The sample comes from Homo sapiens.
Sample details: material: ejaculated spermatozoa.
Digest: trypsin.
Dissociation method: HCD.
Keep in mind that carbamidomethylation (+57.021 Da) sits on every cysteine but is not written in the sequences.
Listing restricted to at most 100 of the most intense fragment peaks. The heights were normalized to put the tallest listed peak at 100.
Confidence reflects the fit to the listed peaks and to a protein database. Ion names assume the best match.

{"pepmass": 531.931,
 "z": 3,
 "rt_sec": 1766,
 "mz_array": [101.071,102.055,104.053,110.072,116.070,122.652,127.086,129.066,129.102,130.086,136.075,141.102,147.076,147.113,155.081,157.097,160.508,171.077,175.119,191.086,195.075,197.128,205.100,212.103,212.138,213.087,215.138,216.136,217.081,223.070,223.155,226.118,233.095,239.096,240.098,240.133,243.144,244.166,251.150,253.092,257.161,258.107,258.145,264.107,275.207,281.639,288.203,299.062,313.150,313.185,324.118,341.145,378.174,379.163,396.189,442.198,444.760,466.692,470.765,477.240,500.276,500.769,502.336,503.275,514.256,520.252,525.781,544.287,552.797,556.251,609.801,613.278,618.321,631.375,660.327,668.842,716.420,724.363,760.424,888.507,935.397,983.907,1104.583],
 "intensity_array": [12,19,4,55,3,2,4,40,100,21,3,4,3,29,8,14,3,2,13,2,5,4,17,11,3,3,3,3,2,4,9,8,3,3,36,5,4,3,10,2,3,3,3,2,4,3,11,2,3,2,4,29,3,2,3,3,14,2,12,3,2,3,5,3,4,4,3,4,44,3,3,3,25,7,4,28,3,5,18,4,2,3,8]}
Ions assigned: y1 +K = 147.113; y2 +K = 275.207; y4 +LN = 502.336; y5 +E = 631.375; y6 +E = 760.424; y7 +K = 888.507; y7 2+ = 444.760; y9 +SE = 1104.583; y9 2+ = 552.797; y10 2+ +M = 618.321; y11 2+ +T = 668.842; b2 +EQ = 258.107; y1-H2O = 129.102; y1-NH3 = 130.086; y8-H2O 2+ = 500.276; y8-NH3 2+ = 500.769; y9-NH3 2+ = 544.287; y10-NH3 2+ = 609.801; y11-NH3 2+ = 660.327; y12-NH3 2+ = 724.363; b2-H2O = 240.098; b3-H2O = 341.145; a1 = 102.055; internal TM-CO = 205.100; internal SE = 217.081; internal TM = 233.095; internal EK-H2O = 240.133; internal NK = 243.144; internal EK = 258.145; imm. Q = 101.071; imm. M = 104.053
Best hit: EQTMSEKEELNKK
Probability correct: 99%
Chemical formula: C65H112N18O26S | Calculated mass: 1592.7716 Da | Bonds covered: 9 of 12